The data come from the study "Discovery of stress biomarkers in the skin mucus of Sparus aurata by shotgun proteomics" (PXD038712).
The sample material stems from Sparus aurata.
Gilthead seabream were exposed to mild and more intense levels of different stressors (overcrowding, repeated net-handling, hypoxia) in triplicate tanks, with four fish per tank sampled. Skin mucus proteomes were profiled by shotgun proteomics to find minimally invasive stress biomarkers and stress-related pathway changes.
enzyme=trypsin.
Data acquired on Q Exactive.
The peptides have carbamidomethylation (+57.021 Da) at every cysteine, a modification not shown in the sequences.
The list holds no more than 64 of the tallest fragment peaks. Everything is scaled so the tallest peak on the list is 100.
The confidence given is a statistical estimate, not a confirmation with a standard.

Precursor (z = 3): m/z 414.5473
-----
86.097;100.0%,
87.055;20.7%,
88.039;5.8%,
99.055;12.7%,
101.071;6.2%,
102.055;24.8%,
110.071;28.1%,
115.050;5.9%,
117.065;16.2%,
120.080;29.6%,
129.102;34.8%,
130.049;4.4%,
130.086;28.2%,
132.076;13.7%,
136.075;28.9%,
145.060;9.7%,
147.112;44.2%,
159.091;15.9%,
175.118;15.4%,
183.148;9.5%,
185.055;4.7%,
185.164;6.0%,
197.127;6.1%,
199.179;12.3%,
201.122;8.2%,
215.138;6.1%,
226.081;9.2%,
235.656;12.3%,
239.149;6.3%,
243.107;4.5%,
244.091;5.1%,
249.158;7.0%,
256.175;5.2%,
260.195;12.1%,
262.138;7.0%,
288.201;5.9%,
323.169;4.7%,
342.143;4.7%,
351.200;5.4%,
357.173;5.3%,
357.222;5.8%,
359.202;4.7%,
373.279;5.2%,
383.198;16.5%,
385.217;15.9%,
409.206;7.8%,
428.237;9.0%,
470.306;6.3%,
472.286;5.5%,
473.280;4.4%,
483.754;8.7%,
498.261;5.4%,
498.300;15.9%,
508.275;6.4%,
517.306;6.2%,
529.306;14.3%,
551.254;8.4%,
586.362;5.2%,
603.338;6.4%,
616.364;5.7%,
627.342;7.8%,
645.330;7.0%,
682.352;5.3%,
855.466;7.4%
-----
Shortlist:
- GSNQPLHVFDK [99%]
Molecular formula: C55H84N16O17
Mass error: +0.0 ppm
Matched intensity: 49%
Bond coverage: 7 of 10
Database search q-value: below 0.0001
From protein: peptidylprolyl isomerase (PPWD1, A0A671WNU3)
Residues: 212-222
Annotation: 86.097 imm(L/I); 147.112 y1+; 129.102 y1-H2O+; 120.080 imm(F); 130.086 y1-NH3+; 110.071 imm(H); 87.055 imm(N); 117.065 a2+; 145.060 b2+; 428.237 y7++; 483.754 y8-NH3++; 409.206 y3+; 855.466 y7+; 262.138 y2+; 645.330 y5+; 508.275 y4+; 101.071 imm(Q); 88.039 imm(D); 323.169 y5++; 243.107 internal NQ